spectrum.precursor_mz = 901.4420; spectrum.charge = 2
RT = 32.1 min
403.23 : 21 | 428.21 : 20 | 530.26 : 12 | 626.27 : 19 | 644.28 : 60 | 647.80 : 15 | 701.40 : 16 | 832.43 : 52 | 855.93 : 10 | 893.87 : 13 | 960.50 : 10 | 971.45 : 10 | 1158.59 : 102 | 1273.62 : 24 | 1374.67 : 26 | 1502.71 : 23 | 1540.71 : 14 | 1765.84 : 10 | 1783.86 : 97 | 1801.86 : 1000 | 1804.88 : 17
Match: EGLGATDPTQMQGILDR (confidence 99%)
Mods: none | Theoretical neutral mass: 1800.8676 Da | Precursor error: +1.0 ppm | Matched intensity: 87% | Backbone bonds with an ion: 8 of 16 | From protein: Uncharacterized protein (PDIGIT_LOCUS6655, A0A9W4XUR3) | Protein positions: 839-855 | Species: Periconia digitata | Precursor neutral mass: 1800.869 Da | Order not shown by the fragments: E1-L3, G4-A5, P8-T9, Q12-I14, L15-R17
Explained peaks:
403.23	y3
428.21	b5
626.27	b7-18
644.28	b7
701.40	y6
832.43	y7
960.50	y8
1158.59	y10
1273.62	y11
1374.67	y12
1502.71	y14
1801.86	precursor

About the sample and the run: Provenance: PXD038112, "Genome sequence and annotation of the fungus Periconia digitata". The sample was prepared from Periconia digitata. Recorded for this sample: strain: Y3 (CNCM I-4278); material: mycelium. The enzyme used for digestion was trypsin. Spectrometer: timsTOF Pro.